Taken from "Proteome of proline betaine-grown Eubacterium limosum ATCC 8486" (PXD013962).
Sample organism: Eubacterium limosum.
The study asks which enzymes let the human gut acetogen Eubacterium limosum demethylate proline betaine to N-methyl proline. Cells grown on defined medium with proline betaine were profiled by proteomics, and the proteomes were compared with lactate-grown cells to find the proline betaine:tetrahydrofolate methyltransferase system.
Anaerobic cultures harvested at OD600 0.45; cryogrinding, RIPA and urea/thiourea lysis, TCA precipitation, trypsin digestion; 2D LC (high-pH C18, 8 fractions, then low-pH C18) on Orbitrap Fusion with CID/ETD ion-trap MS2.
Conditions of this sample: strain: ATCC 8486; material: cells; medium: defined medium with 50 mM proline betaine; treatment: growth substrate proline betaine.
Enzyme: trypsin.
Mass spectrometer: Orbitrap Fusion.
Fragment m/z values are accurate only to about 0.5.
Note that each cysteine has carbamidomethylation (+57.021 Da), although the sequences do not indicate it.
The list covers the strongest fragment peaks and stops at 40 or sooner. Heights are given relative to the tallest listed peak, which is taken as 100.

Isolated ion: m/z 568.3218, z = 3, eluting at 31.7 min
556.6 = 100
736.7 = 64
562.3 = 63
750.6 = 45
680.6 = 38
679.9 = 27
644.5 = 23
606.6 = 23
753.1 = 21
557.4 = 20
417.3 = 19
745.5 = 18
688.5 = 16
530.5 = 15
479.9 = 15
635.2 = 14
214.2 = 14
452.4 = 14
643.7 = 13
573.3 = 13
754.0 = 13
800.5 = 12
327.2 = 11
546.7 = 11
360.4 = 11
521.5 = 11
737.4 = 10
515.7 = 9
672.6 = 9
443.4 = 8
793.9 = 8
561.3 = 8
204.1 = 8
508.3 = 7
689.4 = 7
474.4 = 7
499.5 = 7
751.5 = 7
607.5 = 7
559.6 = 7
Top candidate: VNIFVAGVGTGGTLGGVGK, probability 0.99
PTMs: none
Chemical formula: C76H127N21O23
Monoisotopic mass: 1701.9414 Da
Mass error: +1.3 ppm
Share of listed intensity explained: 59%
Bonds covered: 11 of 18
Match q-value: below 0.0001
Protein match: Cysteine synthase (B2M23_03850, A0AAC9QSC8)
Protein's organism: Eubacterium limosum
Precursor neutral mass: 1701.944 Da
Stretches of unproven order: V1-N2, G7-V8, G9-T10, G12-L14, G16-V17, G18-K19
Peak annotations:
m/z 204.1: y2
m/z 214.2: b2
m/z 327.2: b3
m/z 360.4: y4
m/z 417.3: y5
m/z 452.4: y11++
m/z 474.4: b4
m/z 479.9: b10++
m/z 499.5: b11-H2O++
m/z 508.3: b11++
m/z 521.5: y13-H2O++
m/z 530.5: y13++ or y6
m/z 562.3: parent-H2O+++
m/z 573.3: b5
m/z 606.6: y15-H2O++
m/z 635.2: b14-H2O++
m/z 644.5: b6
m/z 672.6: b15++
m/z 688.5: y8
m/z 689.4: y8 13C
m/z 736.7: y17-H2O++
m/z 745.5: y9 or y17++
m/z 750.6: b17++
m/z 800.5: b8